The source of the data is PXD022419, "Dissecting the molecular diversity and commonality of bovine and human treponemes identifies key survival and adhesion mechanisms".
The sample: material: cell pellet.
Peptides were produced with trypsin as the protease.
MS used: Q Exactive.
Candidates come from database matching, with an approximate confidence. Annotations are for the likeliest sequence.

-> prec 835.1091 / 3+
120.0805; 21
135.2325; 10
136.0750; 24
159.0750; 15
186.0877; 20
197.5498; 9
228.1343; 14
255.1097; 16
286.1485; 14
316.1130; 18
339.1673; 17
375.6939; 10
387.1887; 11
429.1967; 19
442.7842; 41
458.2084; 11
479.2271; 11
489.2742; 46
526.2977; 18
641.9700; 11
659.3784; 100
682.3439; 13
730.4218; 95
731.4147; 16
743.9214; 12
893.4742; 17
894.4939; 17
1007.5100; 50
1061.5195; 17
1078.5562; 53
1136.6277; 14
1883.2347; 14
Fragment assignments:
  659.38 y_6
  730.42 y_7
  1078.56 y_10
  1007.51 y_9
  489.27 y_4
  136.08 immonium Y
  186.09 int. NA
  429.20 int. IDAE
  316.11 int. DAE
  893.47 y_8
  1061.52 y_10-NH3
  159.08 b_2
  286.15 y_2-NH3
  228.13 int. VQ
  682.34 b_7-H2O
  387.19 b_4
Leading candidate: ASIDAELVQLNASIANYAGLSVQR
Est. probability: 90%
Modified residues: none | Precursor mass error: -0.9 ppm | Matched intensity: 68% | Bonds covered: 8 of 23 | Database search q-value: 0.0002 | Order not fixed by the main ion series: A1-S2, I3-D4, A5-I14, G19-L20, S21-R24